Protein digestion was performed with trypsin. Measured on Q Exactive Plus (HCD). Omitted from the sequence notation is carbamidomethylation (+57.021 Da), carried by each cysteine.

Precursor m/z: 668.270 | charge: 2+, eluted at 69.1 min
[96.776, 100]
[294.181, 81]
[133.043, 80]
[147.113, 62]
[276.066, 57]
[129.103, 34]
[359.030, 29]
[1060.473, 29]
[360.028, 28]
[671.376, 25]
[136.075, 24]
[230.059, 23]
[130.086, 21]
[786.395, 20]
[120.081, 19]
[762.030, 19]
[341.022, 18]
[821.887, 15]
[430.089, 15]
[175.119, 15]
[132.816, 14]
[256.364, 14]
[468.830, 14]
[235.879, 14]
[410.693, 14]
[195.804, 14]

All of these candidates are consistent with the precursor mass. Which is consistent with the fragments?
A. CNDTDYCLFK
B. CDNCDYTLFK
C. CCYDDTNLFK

Result: B, CDNCDYTLFK.

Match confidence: very high
Marked peaks:
immonium F	120.081
y1-H2O	129.103
y1-NH3	130.086
a1	133.043
immonium Y	136.075
y1	147.113
b2	276.066
y2	294.181
y5	671.376
y6	786.395
y8	1060.473